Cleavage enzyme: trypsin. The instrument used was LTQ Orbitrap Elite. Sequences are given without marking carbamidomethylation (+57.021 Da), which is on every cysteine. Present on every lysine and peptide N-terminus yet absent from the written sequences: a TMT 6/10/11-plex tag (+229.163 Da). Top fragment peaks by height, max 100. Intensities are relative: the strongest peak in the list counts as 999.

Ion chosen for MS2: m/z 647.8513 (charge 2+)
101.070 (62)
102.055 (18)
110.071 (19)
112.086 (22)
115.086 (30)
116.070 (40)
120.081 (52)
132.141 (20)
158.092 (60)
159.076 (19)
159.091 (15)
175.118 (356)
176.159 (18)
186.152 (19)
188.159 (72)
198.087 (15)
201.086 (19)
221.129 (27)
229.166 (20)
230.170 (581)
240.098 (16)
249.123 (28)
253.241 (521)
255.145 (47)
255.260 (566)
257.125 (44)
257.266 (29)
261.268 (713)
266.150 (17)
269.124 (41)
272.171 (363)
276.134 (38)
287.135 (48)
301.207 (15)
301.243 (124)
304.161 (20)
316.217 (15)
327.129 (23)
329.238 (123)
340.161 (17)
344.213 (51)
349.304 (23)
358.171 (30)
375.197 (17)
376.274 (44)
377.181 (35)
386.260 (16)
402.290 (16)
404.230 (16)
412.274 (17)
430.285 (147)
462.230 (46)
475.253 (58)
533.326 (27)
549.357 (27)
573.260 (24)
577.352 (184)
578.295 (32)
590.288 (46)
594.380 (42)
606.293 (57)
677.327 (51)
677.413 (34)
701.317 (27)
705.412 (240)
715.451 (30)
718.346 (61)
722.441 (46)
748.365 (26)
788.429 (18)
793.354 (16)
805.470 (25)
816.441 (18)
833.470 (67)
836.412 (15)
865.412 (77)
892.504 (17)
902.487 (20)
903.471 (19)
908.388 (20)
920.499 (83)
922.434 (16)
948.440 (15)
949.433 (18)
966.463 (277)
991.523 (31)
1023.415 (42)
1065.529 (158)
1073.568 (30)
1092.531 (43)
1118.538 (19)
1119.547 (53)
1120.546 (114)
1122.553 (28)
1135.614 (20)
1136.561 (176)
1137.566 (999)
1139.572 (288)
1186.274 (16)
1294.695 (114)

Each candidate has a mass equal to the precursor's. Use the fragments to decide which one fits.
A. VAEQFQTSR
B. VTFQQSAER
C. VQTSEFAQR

Candidate B, VTFQQSAER.

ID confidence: 99%
Assigned peaks: 101.070 is immonium Q; 102.055 is immonium E; 112.086 is immonium R-17; 120.081 is immonium F; 158.092 is y1-17; 175.118 is y1; 230.170 is tag ion; 287.135 is y2-17; 301.243 is a1; 304.161 is y2; 329.238 is b1; 358.171 is y3-17; 375.197 is y3; 377.181 is int. TFQ; 402.290 is a2; 412.274 is b2-18; 430.285 is b2; 462.230 is y4; 549.357 is a3; 573.260 is y5-17; 577.352 is b3; 590.288 is y5; 677.413 is a4; 701.317 is y6-17; 705.412 is b4; 718.346 is y6; 805.470 is a5; 816.441 is b5-17; 833.470 is b5; 865.412 is y7; 892.504 is a6; 902.487 is b6-18; 903.471 is b6-17; 920.499 is b6; 949.433 is y8-17; 966.463 is y8; 1294.695 is parent